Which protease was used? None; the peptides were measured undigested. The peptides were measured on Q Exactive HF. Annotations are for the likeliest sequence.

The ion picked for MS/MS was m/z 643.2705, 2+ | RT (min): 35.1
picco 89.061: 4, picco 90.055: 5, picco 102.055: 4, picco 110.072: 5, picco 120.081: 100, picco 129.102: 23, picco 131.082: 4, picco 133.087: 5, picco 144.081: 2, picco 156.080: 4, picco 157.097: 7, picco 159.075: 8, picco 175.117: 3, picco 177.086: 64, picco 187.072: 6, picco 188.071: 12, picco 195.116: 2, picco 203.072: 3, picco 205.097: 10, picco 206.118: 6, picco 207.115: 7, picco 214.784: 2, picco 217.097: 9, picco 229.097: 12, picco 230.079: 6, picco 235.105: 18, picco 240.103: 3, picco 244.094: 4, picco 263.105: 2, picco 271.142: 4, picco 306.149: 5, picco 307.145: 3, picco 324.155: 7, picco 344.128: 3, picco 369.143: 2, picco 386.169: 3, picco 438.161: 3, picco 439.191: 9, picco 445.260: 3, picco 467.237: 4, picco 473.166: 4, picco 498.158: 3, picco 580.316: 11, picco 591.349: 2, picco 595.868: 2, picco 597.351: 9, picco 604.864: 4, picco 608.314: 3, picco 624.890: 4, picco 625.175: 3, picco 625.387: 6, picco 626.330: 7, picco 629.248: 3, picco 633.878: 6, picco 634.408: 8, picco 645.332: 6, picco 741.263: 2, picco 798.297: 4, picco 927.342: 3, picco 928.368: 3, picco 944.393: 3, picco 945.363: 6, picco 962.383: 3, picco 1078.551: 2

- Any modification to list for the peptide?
  No modification to report.

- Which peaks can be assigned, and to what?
  y1	90.055
y2	177.086
y3	324.155
b2	157.097
b3	271.142
b4	386.169
b6	629.248
b9	962.383
y2-18	159.075
y3-18	306.149
b4-17	369.143
b7-17	741.263
b8-17	798.297
b9-17	945.363
a2	129.102
internal EG	187.072
internal GF	205.097
internal ND	230.079
internal NE	244.094
immonium E	102.055
immonium F	120.081

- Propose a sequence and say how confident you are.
  GVNDNEEGFFSA
How sure: secure, 99%

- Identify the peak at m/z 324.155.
  m/z 324.155 represents y3, namely the last 3 residues (FSA), charge 1+.

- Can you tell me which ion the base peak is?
  Ion immonium F is the peak at m/z 120.081: the immonium ion of phenylalanine.

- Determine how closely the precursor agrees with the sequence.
  A theoretical m/z of 643.2702 puts the error at +0.5 ppm.